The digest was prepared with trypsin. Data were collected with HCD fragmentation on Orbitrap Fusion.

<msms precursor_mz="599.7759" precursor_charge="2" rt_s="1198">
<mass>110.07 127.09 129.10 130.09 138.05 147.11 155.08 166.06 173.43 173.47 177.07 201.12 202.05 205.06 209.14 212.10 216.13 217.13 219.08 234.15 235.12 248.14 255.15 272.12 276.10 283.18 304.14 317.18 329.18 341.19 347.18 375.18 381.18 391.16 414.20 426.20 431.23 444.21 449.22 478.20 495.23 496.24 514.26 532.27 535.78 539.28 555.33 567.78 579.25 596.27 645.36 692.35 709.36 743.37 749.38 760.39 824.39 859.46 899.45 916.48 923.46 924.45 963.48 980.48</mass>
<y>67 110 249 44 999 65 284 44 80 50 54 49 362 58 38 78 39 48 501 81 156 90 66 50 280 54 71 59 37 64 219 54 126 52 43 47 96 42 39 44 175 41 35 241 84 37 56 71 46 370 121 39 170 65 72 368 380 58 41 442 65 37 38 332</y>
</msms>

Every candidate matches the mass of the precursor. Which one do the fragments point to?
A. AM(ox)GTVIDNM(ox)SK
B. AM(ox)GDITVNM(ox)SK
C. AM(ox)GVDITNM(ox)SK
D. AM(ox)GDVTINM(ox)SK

C: AM(ox)GVDITNM(ox)SK. Looking at matched b and y ions, we get 8 for A, 8 for B, 11 for C and 9 for D.

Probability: 0.99
Annotated peaks: {"147.11": "y1", "234.15": "y2", "381.18": "y3", "495.23": "y4", "596.27": "y5", "709.36": "y6", "824.39": "y7", "923.46": "y8", "980.48": "y9", "219.08": "b2", "276.10": "b3", "129.10": "y1-H2O", "130.09": "y1-NH3", "216.13": "y2-H2O", "317.18": "y3-CH4SO", "431.23": "y4-CH4SO", "478.20": "y4-NH3", "532.27": "y5-CH4SO", "579.25": "y5-NH3", "645.36": "y6-CH4SO", "760.39": "y7-CH4SO", "916.48": "y9-CH4SO", "155.08": "b2-CH4SO", "212.10": "b3-CH4SO", "426.20": "b5-CH4SO", "539.28": "b6-CH4SO", "567.78": "p-CH4SO²⁺", "272.12": "int GVD", "304.14": "int M(ox)GV", "444.21": "int DITN"}